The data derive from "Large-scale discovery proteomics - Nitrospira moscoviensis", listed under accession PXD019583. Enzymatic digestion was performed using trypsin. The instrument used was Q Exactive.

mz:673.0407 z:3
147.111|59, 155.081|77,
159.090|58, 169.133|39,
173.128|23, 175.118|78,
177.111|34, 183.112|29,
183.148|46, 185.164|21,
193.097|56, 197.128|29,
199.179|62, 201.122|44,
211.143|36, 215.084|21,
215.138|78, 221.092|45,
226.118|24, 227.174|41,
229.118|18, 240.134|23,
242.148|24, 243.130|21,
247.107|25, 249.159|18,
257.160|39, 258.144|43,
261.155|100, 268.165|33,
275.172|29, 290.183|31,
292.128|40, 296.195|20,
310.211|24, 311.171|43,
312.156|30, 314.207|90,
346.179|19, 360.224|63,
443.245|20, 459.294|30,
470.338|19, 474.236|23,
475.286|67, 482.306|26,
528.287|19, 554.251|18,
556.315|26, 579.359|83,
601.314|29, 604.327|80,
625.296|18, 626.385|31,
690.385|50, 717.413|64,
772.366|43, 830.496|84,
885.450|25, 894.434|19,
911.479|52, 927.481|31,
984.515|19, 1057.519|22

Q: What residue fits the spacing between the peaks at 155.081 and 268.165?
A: The step is 113.084; leucine or isoleucine (L/I) has residue mass 113.084 and matches it.

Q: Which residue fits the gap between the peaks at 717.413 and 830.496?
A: Subtraction gives 113.083, which matches the residue mass of leucine or isoleucine (L/I) (113.084).

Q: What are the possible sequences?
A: GPIWFPVNYLLIESLQK
Assignment confidence: 99%

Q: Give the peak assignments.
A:
* 147.111 = y1
* 275.172 = y2
* 475.286 = y4
* 604.327 = y5
* 717.413 = y6
* 830.496 = y7
* 155.081 = b2
* 268.165 = b3
* 601.314 = b5
* 911.479 = b8
* 257.160 = y2-H2O
* 258.144 = y2-NH3
* 894.434 = b8-NH3
* 1057.519 = b9-NH3
* 311.171 = PVN internal
* 474.236 = PVNY internal
* 159.090 = imm W
Probably co-isolated: GYAIGSAGLAAVVLFAEYSR (3+), giving y1 175.118, b2 221.092, b3 292.128, y5 625.296, y7 885.450, y8 984.515